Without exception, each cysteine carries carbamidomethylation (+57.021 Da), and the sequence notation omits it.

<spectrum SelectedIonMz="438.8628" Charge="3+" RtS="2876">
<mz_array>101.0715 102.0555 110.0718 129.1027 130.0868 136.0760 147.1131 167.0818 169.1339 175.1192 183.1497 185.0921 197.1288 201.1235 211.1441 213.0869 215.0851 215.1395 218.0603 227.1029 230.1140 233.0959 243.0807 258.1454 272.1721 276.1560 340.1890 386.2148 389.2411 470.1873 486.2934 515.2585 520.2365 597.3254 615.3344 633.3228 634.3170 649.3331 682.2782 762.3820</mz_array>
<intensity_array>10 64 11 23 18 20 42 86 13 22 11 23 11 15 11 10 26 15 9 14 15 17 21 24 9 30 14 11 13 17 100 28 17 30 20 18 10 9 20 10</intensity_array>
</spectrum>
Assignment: GCPEQDIENPR
Confidence: 90%
Modified residues: only the fixed ones | Molecular formula: C52H83N17O21S | Theoretical neutral mass: 1313.5670 Da | Error: -0.3 ppm | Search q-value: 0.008 | From protein: Integrin beta-1 (ITGB1, P07228) | Residues the ladder does not order: G1-C2, P3-I7
Fragment assignments: 175.12: y1, 272.17: y2, 386.21: y3, 515.26: y4, 218.06: b2, 101.07: Imm-Q, 102.06: Imm-E

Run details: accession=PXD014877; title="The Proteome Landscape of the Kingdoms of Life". The sample: organism: Gallus gallus; fraction: high-pH fraction 7. The protease here was trypsin. Acquisition details: instrument Q Exactive, fragmentation HCD.